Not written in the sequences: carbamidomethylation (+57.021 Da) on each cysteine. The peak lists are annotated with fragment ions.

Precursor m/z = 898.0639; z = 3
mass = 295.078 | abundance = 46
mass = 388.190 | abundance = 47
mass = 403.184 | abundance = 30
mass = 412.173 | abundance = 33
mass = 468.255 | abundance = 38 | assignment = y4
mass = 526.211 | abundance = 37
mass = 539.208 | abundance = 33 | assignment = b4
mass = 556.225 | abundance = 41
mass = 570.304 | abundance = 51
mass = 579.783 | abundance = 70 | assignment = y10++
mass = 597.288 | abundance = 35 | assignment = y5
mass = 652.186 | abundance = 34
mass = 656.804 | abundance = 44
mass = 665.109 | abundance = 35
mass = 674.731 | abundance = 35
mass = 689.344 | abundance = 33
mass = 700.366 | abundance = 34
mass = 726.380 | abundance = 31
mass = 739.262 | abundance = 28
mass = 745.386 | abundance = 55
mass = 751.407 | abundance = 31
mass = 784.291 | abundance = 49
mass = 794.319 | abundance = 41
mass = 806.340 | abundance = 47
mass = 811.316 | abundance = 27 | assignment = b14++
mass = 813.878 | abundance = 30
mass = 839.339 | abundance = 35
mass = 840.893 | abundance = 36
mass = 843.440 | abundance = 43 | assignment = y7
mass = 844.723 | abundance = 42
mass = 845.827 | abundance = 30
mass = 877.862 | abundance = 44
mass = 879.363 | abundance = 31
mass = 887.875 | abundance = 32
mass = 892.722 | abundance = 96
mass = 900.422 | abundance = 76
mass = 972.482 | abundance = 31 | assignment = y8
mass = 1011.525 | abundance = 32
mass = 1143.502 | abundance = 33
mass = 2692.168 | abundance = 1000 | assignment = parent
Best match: FFDENNQGHMAENSVEVFEHSPK
Match confidence: 90%
PTMs: none
Formula: C117H166N32O40S
Calculated monoisotopic mass: 2691.1660 Da
Precursor mass error: +1.4 ppm
Bonds covered: 7 of 22
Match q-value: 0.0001
Protein: Uncharacterized protein ANR2 (ANR2, P36090)
Protein positions: 185-207
Species: Saccharomyces cerevisiae
Measured neutral mass: 2691.170 Da
Order not shown by the fragments: F1-E4, N5-N13, V17-F18, H20-K23

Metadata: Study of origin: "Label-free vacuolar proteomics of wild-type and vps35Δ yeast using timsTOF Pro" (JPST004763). Sampled organism(s): Saccharomyces cerevisiae. Conditions of this sample: strain: BY4741; material: isolated vacuoles; genotype: vps35 deletion; time: stationary phase. Digestion of the proteins employed trypsin. Spectrometer: timsTOF Pro.